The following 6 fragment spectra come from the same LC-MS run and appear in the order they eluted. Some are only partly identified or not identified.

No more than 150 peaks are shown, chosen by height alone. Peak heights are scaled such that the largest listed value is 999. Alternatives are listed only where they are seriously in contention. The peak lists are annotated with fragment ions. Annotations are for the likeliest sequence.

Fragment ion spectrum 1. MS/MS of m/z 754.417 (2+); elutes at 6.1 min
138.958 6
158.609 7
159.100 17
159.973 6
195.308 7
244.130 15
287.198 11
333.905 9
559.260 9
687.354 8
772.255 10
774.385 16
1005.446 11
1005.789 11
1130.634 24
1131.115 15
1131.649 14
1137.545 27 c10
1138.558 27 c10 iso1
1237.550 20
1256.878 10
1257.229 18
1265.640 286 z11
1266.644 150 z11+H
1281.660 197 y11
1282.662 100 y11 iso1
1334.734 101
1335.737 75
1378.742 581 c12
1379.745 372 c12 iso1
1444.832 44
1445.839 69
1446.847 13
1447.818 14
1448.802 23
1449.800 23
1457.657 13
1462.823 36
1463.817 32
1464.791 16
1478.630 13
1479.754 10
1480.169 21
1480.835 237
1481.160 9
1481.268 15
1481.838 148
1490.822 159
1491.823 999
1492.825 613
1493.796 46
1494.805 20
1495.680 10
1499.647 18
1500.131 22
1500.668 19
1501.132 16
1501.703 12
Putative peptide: IIKTPM[+15.9949]DM[+15.9949]GTIKK - likely, 75%

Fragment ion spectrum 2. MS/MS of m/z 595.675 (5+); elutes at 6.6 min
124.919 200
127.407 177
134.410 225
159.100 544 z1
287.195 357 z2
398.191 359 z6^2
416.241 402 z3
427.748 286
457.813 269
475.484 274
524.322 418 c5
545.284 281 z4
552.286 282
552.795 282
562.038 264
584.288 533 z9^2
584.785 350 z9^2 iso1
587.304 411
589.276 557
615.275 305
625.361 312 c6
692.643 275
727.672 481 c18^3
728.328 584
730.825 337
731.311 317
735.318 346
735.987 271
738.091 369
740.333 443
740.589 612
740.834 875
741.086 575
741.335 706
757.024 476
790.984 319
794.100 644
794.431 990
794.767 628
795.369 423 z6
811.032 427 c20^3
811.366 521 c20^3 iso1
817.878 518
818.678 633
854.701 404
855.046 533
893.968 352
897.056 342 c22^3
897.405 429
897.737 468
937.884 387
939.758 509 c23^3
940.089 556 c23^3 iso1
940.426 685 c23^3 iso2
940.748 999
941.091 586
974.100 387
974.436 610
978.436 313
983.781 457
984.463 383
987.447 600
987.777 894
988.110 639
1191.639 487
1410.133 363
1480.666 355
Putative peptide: SKPPPTYESEEEDK[+14.0157]C[+57.0215]KPM[+15.9949]SYEEKR - long shot, 20%; or SKPPPTYESEEEDKC[+57.0215]K[+14.0157]PM[+15.9949]SYEEKR - long shot, 10%

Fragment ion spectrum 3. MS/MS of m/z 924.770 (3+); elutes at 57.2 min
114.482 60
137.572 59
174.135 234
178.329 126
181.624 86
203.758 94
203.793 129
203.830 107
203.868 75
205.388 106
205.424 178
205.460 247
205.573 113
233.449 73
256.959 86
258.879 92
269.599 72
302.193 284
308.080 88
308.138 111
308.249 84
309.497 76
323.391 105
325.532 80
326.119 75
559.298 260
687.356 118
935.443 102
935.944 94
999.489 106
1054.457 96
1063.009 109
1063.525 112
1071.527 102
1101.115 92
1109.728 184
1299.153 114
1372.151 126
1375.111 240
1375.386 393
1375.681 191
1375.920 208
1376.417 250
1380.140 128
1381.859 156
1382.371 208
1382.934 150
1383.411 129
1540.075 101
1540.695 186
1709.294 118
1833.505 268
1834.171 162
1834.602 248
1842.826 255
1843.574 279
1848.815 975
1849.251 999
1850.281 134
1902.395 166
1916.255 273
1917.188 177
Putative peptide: unassigned

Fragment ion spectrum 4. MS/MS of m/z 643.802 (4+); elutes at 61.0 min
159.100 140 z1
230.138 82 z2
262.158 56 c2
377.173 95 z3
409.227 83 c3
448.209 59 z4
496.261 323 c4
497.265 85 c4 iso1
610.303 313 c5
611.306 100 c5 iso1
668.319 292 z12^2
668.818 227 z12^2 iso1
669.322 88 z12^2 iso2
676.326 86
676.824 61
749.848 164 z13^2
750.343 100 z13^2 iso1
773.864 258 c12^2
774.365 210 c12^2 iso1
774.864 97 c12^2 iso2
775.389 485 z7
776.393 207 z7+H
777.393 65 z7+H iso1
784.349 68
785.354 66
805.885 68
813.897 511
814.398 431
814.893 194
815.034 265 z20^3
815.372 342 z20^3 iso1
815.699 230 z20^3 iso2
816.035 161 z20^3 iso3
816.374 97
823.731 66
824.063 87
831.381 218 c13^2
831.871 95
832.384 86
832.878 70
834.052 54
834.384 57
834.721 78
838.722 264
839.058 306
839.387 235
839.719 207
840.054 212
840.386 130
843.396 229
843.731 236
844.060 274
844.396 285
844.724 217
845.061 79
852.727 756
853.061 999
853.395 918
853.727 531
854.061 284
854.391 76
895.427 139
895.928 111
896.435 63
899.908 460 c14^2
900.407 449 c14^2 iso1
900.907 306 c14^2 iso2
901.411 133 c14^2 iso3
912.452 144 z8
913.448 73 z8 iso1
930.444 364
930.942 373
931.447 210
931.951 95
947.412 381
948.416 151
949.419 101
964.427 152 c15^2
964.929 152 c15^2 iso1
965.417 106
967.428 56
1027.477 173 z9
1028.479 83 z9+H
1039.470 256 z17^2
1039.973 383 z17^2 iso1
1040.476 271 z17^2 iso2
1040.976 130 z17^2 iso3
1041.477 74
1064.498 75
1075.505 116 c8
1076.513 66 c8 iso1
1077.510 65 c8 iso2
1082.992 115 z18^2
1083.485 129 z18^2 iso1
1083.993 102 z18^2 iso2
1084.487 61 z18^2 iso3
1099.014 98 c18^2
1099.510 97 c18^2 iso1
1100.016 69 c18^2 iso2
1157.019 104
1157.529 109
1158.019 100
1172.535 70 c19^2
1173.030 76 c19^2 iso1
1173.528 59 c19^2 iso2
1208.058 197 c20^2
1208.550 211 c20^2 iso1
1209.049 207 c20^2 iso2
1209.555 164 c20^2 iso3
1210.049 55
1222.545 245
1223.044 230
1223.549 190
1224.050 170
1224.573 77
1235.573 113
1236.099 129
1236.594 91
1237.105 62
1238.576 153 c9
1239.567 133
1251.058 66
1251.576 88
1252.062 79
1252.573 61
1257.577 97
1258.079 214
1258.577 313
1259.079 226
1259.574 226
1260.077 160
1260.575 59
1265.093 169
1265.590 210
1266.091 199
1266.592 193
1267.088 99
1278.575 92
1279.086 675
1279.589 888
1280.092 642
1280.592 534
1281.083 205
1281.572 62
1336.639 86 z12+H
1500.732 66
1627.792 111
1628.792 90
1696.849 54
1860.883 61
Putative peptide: LMFSNC[+57.0215]YK[+14.0157]YNPPDHEVVAM[+15.9949]AR - near certain, 99%
Monoisotopic mass: 2571.1709 Da | Backbone bonds with an ion: 15 of 20

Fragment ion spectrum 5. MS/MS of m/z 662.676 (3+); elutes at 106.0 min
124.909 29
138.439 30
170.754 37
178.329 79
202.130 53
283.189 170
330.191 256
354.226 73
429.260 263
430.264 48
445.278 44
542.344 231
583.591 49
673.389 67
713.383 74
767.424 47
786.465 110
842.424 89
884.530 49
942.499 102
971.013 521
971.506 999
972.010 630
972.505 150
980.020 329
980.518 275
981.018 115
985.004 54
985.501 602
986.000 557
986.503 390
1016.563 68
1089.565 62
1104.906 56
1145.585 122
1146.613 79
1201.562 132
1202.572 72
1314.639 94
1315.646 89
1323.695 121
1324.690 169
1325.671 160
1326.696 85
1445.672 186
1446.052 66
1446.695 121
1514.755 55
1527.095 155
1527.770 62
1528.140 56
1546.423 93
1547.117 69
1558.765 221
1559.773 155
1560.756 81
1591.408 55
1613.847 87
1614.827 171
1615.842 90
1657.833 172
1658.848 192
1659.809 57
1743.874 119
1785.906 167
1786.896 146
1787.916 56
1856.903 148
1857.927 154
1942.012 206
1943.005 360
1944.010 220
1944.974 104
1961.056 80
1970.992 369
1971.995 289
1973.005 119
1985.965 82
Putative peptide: no peptide assigned

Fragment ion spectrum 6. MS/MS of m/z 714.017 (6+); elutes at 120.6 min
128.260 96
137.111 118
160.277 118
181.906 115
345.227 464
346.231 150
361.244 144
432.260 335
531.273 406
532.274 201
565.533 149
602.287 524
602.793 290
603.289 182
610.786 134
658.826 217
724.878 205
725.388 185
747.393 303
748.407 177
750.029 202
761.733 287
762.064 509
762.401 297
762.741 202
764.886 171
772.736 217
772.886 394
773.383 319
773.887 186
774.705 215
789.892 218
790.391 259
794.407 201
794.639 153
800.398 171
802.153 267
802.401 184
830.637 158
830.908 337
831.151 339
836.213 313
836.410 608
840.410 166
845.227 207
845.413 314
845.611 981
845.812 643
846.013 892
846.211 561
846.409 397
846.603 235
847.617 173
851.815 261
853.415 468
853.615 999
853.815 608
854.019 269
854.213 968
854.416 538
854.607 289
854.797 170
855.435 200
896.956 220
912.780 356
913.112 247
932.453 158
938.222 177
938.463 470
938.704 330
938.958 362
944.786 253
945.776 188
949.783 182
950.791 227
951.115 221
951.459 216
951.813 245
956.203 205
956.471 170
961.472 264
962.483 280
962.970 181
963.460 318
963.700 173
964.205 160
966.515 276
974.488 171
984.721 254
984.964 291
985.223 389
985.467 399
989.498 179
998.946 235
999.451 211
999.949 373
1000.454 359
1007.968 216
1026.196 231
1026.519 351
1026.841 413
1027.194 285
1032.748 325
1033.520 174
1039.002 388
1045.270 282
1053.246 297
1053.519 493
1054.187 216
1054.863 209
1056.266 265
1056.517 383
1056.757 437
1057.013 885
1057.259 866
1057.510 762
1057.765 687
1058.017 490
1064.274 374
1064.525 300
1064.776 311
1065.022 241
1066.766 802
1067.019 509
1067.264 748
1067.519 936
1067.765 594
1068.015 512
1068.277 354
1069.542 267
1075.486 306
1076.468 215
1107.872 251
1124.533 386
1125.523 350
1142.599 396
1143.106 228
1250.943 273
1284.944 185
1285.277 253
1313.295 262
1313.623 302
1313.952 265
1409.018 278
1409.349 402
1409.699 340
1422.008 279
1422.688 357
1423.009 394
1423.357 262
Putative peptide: unidentified

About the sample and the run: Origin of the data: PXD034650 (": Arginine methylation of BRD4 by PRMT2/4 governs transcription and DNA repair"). The sample analysed here came from Homo sapiens. Recorded for this sample: strain: HEK293T; material: Myc-BRD4 immunoprecipitate gel band; genotype: overexpression of Myc-BRD4. Digestion of the proteins employed trypsin. Instrument: Orbitrap Fusion Lumos (fragmentation by ETD).